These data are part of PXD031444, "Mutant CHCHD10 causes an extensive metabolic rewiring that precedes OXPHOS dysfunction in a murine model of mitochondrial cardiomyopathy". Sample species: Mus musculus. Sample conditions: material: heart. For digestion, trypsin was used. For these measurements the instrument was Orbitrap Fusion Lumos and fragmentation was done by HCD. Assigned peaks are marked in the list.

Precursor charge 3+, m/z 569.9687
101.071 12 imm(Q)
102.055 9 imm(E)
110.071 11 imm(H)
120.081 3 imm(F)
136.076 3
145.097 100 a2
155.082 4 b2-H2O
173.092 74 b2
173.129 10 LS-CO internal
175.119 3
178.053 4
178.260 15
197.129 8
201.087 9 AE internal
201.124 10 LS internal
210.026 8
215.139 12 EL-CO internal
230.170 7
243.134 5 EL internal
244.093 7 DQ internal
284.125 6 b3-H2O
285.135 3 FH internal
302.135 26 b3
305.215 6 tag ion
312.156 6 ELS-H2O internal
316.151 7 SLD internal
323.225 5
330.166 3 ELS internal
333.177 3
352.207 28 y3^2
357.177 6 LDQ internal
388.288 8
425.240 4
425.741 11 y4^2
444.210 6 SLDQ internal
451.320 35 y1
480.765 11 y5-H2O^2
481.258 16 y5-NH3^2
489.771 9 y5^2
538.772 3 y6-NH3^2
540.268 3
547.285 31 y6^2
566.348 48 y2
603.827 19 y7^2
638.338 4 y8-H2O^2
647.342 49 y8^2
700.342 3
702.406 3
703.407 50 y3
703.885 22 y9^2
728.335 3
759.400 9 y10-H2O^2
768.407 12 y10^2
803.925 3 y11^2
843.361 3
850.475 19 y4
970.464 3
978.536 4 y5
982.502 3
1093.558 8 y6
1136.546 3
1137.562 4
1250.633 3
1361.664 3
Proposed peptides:
1) TAELSLDQFHDK(tmtpro) (secure)
PTMs: a TMTpro tag on K12; Share of listed intensity explained: 88%; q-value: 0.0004; Protein: Calnexin (Canx, P35564); Order taken from the database: none